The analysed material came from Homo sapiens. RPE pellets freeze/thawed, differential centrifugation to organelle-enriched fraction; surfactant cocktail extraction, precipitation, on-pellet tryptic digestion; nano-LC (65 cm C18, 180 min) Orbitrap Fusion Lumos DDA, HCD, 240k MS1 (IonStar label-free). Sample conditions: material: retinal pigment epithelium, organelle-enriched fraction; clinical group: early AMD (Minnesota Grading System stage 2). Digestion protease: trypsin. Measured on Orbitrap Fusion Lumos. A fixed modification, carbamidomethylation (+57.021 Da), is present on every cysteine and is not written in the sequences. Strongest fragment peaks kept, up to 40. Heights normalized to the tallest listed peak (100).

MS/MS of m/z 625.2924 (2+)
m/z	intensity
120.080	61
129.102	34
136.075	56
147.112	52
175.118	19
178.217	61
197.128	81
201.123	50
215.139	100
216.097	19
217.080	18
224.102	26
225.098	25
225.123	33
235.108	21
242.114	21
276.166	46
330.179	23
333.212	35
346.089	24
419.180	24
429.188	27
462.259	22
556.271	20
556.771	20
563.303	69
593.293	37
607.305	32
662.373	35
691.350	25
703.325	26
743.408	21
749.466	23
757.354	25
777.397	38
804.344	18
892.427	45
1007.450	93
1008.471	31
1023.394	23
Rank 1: ELDDDVTESVK
Chance of being right: 99%
Alternative assignments: none found
Modifications: none | Formula: C51H84N12O24 | Calculated monoisotopic mass: 1248.5721 Da | Mass error: -1.5 ppm | Intensity explained: 40% | Neutral mass: 1248.570 Da
Fragment assignments:
- 129.102: y1-H2O
- 147.112: y1
- 215.139: a2
- 225.123: b2-H2O
- 333.212: y3
- 346.089: DDD internal
- 462.259: y4
- 563.303: y5
- 662.373: y6
- 777.397: y7
- 892.427: y8
- 1007.450: y9